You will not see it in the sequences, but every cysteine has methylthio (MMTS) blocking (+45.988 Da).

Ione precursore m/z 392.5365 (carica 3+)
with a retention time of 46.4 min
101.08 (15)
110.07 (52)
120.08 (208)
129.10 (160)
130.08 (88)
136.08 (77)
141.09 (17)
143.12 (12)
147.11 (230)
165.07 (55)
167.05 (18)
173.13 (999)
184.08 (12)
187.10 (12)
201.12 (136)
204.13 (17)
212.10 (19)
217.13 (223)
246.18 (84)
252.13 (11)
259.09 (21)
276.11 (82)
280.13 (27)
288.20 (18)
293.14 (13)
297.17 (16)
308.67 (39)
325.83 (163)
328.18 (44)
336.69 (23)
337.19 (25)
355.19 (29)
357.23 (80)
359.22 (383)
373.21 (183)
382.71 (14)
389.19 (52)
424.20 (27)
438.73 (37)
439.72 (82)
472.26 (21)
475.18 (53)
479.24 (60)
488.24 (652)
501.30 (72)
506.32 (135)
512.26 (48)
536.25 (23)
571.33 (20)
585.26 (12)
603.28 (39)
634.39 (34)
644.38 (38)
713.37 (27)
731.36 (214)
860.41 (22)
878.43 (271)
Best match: SIPFDDKPEK 0.99
Molecular formula: C53H82N12O18
Calculated mass: 1174.5870 Da
Precursor mass error: +0.6 ppm
Share of listed intensity explained: 66%
Cleavages seen: 7 of 9
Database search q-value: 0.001
Precursor neutral mass: 1174.588 Da
Stretches of unproven order: S1-I2, P8-E9
Fragment assignments: y1 147.11; y3 373.21; y4 501.30; y5(2+) 308.67; y6 731.36; y7 878.43; y7(2+) 439.72; y8(2+) 488.24; y8(3+) 325.83; b2 201.12; y1-18 129.10; y1-17 130.08; y7-18 860.41; y8-18(2+) 479.24; a2 173.13; internal-PFDD 475.18; internal-PFDDK 603.28; immonium F 120.08

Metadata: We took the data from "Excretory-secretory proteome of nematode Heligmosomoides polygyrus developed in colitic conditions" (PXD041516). Material from Heligmosomoides polygyrus bakeri was analysed. Sample details: material: excretory-secretory products; time: L4 stage (6 days post infection). The enzyme used for digestion was trypsin. Acquisition instrument: LTQ Orbitrap Elite.